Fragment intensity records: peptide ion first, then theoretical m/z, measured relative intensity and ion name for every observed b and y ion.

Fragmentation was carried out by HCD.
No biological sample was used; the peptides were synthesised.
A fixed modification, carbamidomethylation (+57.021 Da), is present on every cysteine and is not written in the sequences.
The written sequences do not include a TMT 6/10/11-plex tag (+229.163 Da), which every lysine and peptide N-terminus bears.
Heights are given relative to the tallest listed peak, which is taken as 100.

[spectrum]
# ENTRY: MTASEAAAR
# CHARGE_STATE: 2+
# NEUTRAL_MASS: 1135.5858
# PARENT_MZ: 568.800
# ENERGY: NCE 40
# Product m/z  Intensity  Annotation
175.119  100.00  y1
749.370  26.00  b5
388.230  25.00  y4
776.390  18.99  y8
820.407  18.99  b6
361.211  15.00  b1
675.342  15.00  y7
533.295  12.00  b3
891.444  12.00  b7
620.328  10.00  b4
462.258  8.00  b2
962.481  8.00  b8
246.156  7.00  y2
317.193  4.00  y3
517.273  4.00  y5
604.305  4.00  y6

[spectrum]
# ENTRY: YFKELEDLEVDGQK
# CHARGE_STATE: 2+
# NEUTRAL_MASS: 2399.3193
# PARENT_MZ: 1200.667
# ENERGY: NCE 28
# Product m/z  Intensity  Annotation
561.356  100.00  y3
1017.578  25.00  y7
376.276  18.99  y1
1383.756  13.00  b7
676.383  9.00  y4
775.451  9.00  y5
393.234  7.00  b1
1004.554  7.00  y13(2+)
1026.602  7.00  b4
504.334  5.00  y2
897.560  5.00  b3
1139.687  5.00  b5
904.494  4.00  y6
931.020  4.00  y12(2+)
1132.605  4.00  y8
540.302  3.00  b2
920.493  3.00  b11(2+)
1374.731  3.00  y10
692.382  2.00  b7(2+)
813.445  2.00  b9(2+)
1261.647  2.00  y9
1625.883  2.00  b9

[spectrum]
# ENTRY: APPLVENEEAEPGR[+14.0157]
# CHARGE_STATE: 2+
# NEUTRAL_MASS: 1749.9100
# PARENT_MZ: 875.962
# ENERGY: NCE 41
# Product m/z  Intensity  Annotation
343.209  100.00  y3
301.207  75.00  b1
189.135  36.01  y1
543.289  23.00  y5
608.397  18.99  b4
915.417  14.00  y8
1044.459  14.00  y9
398.260  13.00  b2
672.331  12.00  y6
1143.528  11.00  y10
707.465  10.00  b5
1353.664  10.00  y12
1450.717  9.00  y13
472.251  6.00  y4
801.374  6.00  y7
1256.612  6.00  y11
725.862  4.00  y13(2+)
836.508  4.00  b6
246.156  2.00  y2

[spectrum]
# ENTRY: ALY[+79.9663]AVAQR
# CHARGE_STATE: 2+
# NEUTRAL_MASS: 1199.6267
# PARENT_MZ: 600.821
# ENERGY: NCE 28
# Product m/z  Intensity  Annotation
175.119  100.00  y1
301.207  62.01  b1
303.178  56.01  y2
374.215  45.00  y3
827.427  45.00  b5
898.464  38.99  b6
1026.522  25.00  b7
728.358  22.00  b4
414.291  17.00  b2
787.350  10.00  y6
544.320  7.00  y5
473.283  5.00  y4

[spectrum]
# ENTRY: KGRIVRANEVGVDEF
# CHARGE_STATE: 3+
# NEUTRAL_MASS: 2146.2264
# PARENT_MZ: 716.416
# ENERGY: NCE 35
# Product m/z  Intensity  Annotation
166.086  100.00  y1
927.060  62.47  b13(2+)
400.779  50.00  b3(2+)
741.967  37.49  b9(2+)
820.012  37.49  b11(2+)
584.906  25.00  b6(2+)
869.546  25.00  b12(2+)

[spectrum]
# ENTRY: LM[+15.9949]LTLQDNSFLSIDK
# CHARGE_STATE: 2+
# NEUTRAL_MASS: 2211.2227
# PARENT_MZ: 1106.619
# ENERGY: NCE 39
# Product m/z  Intensity  Annotation
376.276  100.00  y1
343.254  39.99  b1
491.303  30.00  y2
691.419  28.00  y4
490.290  15.00  b2
604.387  15.00  y3
804.503  11.00  y5
1152.646  10.00  y8
704.421  9.00  b4
603.374  7.00  b3
951.571  7.00  y6
817.505  5.00  b5
1038.603  5.00  y7
1267.673  4.00  y9
1060.591  3.00  b7
1395.732  3.00  y10
945.564  2.00  b6
1508.816  2.00  y11
1609.864  2.00  y12
1174.634  1.00  b8